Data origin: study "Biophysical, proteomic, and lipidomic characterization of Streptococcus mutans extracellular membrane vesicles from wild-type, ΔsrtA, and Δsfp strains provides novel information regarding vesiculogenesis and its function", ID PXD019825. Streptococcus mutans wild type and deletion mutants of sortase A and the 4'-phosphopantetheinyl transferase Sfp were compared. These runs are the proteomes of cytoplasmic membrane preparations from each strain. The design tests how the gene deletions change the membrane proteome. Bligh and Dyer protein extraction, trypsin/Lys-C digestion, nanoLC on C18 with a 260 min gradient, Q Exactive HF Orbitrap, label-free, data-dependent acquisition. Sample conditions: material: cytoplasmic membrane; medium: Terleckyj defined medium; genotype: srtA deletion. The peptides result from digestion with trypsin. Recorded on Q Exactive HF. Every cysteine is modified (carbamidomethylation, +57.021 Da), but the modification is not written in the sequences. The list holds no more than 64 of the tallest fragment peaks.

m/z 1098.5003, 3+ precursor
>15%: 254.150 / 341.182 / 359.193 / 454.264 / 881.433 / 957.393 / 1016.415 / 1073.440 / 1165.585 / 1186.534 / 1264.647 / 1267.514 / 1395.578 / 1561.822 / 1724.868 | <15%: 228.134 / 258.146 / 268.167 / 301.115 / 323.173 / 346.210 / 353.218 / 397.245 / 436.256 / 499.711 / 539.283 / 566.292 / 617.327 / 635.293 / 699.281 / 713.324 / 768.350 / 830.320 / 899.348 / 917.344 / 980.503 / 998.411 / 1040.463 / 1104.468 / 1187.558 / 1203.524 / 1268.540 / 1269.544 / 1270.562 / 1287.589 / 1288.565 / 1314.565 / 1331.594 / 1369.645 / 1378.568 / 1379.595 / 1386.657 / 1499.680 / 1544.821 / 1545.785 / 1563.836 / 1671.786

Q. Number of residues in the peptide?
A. Residues: 29.

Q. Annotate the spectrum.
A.
| m/z | ion |
|---|---|
| 346.21 | y3 |
| 566.29 | y5 |
| 713.32 | y6 |
| 957.39 | y8 |
| 1104.47 | y9 |
| 1267.51 | y10 |
| 1395.58 | y11 |
| 699.28 | b6 |
| 830.32 | b7 |
| 917.34 | b8 |
| 1016.42 | b9 |
| 1073.44 | b10 |
| 1186.53 | b11 |
| 1287.59 | b12 |
| 1386.66 | b13 |
| 1671.79 | b16 |
| 1040.46 | y9-CH4SO |
| 1203.52 | y10-CH4SO |
| 1378.57 | y11-NH3 |
| 899.35 | b8-H2O |
| 998.41 | b9-H2O |
| 499.71 | b9-H2O 2+ |
| 1269.54 | b12-H2O |
| 1270.56 | b12-NH3 |
| 635.29 | b12-H2O 2+ |
| 1369.65 | b13-NH3 |
| 301.12 | internal-NGE |

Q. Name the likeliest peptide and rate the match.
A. HFNNGEMSVGLTVIDGQVQYFDEM[Oxidation]GYQAK, high, 99%

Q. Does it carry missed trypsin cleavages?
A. The peptide contains none.

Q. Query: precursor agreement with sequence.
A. Calculated m/z 1098.5008 implies an error of -0.4 ppm.